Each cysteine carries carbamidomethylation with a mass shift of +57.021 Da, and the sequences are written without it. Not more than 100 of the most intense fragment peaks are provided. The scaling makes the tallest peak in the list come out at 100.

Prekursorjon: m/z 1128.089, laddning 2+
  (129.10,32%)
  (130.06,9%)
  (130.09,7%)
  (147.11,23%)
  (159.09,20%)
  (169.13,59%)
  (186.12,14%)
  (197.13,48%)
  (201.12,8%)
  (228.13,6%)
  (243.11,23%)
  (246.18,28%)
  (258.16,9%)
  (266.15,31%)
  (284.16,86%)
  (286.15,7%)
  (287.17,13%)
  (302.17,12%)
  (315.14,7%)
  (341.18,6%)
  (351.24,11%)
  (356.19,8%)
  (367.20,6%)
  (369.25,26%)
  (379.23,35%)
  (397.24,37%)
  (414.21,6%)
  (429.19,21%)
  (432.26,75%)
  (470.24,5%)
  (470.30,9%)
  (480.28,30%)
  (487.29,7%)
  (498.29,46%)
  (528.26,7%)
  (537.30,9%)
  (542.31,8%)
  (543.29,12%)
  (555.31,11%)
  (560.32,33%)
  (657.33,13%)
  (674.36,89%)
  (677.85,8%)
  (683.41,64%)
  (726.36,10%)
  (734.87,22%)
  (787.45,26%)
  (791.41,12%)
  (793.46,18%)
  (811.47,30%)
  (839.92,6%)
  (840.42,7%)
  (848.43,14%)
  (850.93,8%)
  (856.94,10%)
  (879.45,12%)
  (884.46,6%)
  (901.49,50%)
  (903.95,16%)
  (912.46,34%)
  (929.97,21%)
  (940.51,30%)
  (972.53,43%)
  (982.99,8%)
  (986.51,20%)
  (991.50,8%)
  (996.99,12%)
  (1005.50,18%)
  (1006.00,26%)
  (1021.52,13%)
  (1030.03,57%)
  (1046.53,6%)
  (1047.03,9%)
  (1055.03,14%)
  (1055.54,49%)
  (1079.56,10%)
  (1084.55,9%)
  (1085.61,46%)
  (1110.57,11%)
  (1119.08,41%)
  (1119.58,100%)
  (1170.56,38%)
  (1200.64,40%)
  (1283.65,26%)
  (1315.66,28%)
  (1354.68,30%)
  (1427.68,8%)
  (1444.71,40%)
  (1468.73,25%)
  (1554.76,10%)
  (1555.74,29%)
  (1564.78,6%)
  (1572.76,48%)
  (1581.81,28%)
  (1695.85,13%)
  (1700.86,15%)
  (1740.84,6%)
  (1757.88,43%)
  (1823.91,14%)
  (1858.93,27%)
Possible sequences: {"PVSLTGKQEDDLANINQWVK": "secure, 99%"}
Share of listed intensity explained: 96%
Cleavages seen: 19 of 19
Species: Homo sapiens
Residues whose order the peaks leave open: none
Assigned peaks: 129.10 (y1-H2O) | 130.09 (y1-NH3) | 147.11 (y1) | 159.09 (immonium W) | 169.13 (a2) | 186.12 (internal-GK) | 197.13 (b2) | 201.12 (internal-SL) | 228.13 (internal-NI) | 243.11 (internal-NQ) | 246.18 (y2) | 258.16 (internal-WV-CO) | 266.15 (b3-H2O) | 284.16 (b3) | 286.15 (internal-WV) | 287.17 (internal-TGK) | 302.17 (internal-SLT) | 315.14 (internal-QW) | 356.19 (internal-INQ) | 369.25 (a4) | 379.23 (b4-H2O) | 397.24 (b4) | 414.21 (internal-QWV) | 429.19 (internal-NQW) | 432.26 (y3) | 470.24 (internal-NINQ) | 470.30 (a5) | 480.28 (b5-H2O) | 498.29 (b5) | 528.26 (internal-NQWV) | 537.30 (b6-H2O) | 542.31 (y4-H2O) | 543.29 (y4-NH3) | 555.31 (b6) | 560.32 (y4) | 657.33 (y5-NH3) | 674.36 (y5) | 677.85 (b13^2+) | 683.41 (b7) | 726.36 (b14-NH3^2+) | 734.87 (b14^2+) | 787.45 (y6) | 791.41 (b15^2+) | 793.46 (b8-H2O) | 811.47 (b8) | 839.92 (b16-NH3^2+) | 840.42 (b16-NH3^2+ isotope) | 848.43 (b16^2+) | 850.93 (y14^2+) | 879.45 (y15^2+) | 884.46 (y7-NH3) | 901.49 (y7) | 903.95 (b17-NH3^2+) | 912.46 (b17^2+) | 929.97 (y16^2+) | 940.51 (b9) | 972.53 (y8) | 986.51 (y17^2+) | 996.99 (b18-NH3^2+) | 1005.50 (b18^2+) | 1006.00 (b18^2+ isotope) | 1021.52 (y18-NH3^2+) | 1030.03 (y18^2+) | 1046.53 (b19-NH3^2+) | 1047.03 (b19-NH3^2+ isotope) | 1055.03 (b19^2+) | 1055.54 (b10) | 1079.56 (y19^2+) | 1085.61 (y9) | 1119.08 (parent-H2O^2+) | 1119.58 (parent-NH3^2+) | 1170.56 (b11) | 1200.64 (y10) | 1283.65 (b12) | 1315.66 (y11) | 1354.68 (b13) | 1427.68 (y12-NH3) | 1444.71 (y12) | 1468.73 (b14) | 1554.76 (y13-H2O) | 1555.74 (y13-NH3) | 1564.78 (b15-NH3) | 1572.76 (y13) | 1581.81 (b15) | 1695.85 (b16) | 1700.86 (y14) | 1740.84 (y15-NH3) | 1757.88 (y15) | 1823.91 (b17) | 1858.93 (y16)

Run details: Sample species: Homo sapiens. Digestion enzyme: trypsin. Fragmentation was carried out by HCD.